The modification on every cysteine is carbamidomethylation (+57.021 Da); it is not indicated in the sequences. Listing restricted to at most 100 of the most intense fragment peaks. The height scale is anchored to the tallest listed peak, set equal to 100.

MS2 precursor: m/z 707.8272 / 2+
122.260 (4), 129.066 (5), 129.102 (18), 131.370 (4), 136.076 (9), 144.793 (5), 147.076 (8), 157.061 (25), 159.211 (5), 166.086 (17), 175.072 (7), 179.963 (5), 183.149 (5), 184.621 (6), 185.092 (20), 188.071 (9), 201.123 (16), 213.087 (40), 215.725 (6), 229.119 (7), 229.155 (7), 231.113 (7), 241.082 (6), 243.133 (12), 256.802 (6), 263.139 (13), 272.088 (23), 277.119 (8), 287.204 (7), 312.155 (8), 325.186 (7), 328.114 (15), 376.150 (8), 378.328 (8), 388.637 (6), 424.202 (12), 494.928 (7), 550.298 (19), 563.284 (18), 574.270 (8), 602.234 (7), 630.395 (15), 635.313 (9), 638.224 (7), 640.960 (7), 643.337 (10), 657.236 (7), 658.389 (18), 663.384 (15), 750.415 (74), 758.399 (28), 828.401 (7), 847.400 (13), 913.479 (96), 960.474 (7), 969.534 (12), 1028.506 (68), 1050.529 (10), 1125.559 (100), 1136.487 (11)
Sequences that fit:
1. SSDPDYSIRDLF [99%]
PTMs: none
Calculated monoisotopic mass: 1413.6412 Da
Backbone bonds with an ion: 9 of 11
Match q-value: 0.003
Precursor neutral mass: 1413.640 Da
Peptide ends: one end was not made by the enzyme
Fragment ions:
136.076 → imm Y
147.076 → a2
157.061 → b2-H2O
166.086 → y1
175.072 → b2
185.092 → internal DP-CO
201.123 → internal SI
213.087 → internal DP
229.119 → internal DL
272.088 → b3-H2O
328.114 → internal DPD
376.150 → internal PDY
550.298 → y4
563.284 → y9^2
663.384 → y5
750.415 → y6
913.479 → y7
1028.506 → y8
1125.559 → y9
1136.487 → b10

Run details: Taxon: Caenorhabditis elegans. The sample: strain: syp-4::ha(ie29); gfp::cosa-1(meIs8); genotype: HA-tagged SYP-4, GFP-tagged COSA-1; material: meiotic nuclei from germline; time: young adult (48 hours after L1); medium: peptone-enriched nematode growth medium with E. coli OP50; treatment: bait: anti-HA antibody (SYP-4::HA); extract: anti-HA immunoprecipitation, in-gel digestion. Proteins were cut into peptides with chymotrypsin.